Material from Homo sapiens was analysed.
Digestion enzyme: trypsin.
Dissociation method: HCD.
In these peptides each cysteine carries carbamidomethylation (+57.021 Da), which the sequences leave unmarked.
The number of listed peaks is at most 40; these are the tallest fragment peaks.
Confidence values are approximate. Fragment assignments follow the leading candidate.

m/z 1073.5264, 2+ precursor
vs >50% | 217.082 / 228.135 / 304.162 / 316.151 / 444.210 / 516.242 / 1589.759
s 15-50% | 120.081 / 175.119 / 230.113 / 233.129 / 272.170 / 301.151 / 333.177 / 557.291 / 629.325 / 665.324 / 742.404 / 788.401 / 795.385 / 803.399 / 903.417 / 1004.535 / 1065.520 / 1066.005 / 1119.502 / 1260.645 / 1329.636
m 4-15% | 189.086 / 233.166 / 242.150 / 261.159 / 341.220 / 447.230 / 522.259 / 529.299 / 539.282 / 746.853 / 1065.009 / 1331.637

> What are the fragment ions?
y1 +R 175.12, y4 +QSG 447.23, y7 +NQV 788.40, y8 +N(deam) 903.42, y10 +SE 1119.50, y12 +PL 1329.64, y12++ 665.32, y13++ +Y 746.85, y14 +P 1589.76, y14++ 795.39, b2 +SE 217.08, b3 +V 316.15, b4 +Q 444.21, b5 +I 557.29, b5-H2O 539.28, a2 189.09, a5 529.30, precursor-NH3++ 1065.01, int. VQ 228.14, int. QI 242.15, int. VQI 341.22, precursor-NH3++ 13C 1065.52

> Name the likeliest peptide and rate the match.
SEVQIPYPLSEN(deam)NQVQSGR (fairly confident)

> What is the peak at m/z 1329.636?
m/z 1329.636 is due to y12, that is, the last 12 residues (PLSENNQVQSGR), charge 1+.

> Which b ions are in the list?
b2, b3, b4 and b5.

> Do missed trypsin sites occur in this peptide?
No missed cleavages.